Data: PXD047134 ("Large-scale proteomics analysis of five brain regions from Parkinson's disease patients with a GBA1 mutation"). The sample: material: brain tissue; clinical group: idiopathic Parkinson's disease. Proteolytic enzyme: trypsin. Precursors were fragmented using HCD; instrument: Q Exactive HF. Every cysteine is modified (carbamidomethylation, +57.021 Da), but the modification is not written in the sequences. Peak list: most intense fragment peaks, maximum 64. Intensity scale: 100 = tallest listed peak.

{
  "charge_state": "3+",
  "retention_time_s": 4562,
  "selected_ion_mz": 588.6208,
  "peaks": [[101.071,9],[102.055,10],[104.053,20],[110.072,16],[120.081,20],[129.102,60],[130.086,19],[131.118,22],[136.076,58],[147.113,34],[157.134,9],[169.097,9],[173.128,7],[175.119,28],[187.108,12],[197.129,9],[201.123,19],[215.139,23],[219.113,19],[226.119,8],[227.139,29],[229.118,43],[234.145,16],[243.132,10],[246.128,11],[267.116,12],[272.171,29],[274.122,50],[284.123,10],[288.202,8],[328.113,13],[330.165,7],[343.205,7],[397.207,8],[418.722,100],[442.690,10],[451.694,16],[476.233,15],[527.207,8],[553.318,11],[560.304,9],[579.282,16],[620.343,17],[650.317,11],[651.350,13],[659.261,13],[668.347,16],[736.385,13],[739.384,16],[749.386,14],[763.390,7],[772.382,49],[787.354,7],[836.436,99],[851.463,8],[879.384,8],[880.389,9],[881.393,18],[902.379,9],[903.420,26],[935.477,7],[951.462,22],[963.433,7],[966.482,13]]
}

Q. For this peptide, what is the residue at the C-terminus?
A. Lysine, K.

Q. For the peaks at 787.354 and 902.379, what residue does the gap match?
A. It works out to 115.025, which fits aspartate (D) (residue mass 115.027).

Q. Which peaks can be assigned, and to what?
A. 129.10 is y1-H2O | 147.11 is y1 | 104.05 is Imm-M | 130.09 is y1-NH3 | 620.34 is y6 | 234.15 is y2 | 451.69 is b7++ | 749.39 is y7 | 659.26 is b5 | 102.06 is a1 | 442.69 is b7-H2O++ | 902.38 is b7 | 527.21 is b4-NH3 | 787.35 is b6

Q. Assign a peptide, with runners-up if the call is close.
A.
#1 EREEDKDLEAAMLSK	almost certain

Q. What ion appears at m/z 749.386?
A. The annotation at m/z 749.386 is y7, which stands for the last 7 residues (EAAMLSK), charge 1+.

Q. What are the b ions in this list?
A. b5, b6 and b7.

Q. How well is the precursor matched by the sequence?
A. The theoretical m/z is 588.6209, which gives an error of -0.1 ppm.